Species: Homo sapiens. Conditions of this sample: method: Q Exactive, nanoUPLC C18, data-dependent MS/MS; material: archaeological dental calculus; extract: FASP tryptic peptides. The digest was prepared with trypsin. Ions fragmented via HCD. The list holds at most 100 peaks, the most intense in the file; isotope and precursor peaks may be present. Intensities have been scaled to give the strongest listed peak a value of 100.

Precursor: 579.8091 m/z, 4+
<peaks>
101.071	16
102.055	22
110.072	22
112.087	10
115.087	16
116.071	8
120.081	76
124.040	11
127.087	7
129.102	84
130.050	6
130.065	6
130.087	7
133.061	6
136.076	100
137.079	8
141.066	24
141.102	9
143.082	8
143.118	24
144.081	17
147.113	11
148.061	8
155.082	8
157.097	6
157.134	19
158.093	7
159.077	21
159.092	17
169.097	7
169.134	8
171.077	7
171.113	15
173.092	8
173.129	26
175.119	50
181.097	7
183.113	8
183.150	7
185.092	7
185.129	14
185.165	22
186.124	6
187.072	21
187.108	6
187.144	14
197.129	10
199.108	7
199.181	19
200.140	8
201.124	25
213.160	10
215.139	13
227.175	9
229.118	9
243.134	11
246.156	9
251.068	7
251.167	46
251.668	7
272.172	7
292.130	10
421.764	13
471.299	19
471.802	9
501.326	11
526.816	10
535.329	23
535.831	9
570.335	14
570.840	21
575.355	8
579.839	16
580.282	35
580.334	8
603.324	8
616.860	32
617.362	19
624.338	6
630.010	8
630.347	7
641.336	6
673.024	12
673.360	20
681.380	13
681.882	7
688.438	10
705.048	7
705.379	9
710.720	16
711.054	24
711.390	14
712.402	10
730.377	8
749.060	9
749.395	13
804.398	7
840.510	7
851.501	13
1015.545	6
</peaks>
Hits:
1. ADLERQNQEYQVLLDVRAR (confident)
PTMs: none
Theoretical neutral mass: 2315.1982 Da
Neutral mass: 2315.207 Da
Stretches of unproven order: R5-Q8, L13-D15, V16-R17
Identified fragments: 101.071 immonium Q, 102.055 immonium E, 112.087 immonium R-17, 136.076 immonium Y, 137.079 immonium Y 13C, 158.093 y1-17, 159.077 a2, 175.119 y1, 187.072 b2, 246.156 y2, 251.167 y4^2, 251.668 y4^2 13C, 421.764 y7^2, 471.299 y8^2, 471.802 y8^2 13C, 501.326 y4, 526.816 y9-17^2, 535.329 y9^2, 535.831 y9^2 13C, 616.860 y10^2, 617.362 y10^2 13C, 630.010 y15^3, 630.347 y15^3 13C, 673.024 y16^3, 673.360 y16^3 13C, 681.380 y11^2, 681.882 y11^2 13C, 710.720 y17^3, 711.054 y17^3 13C, 711.390 y17^3 13C2, 749.060 y18^3, 749.395 y18^3 13C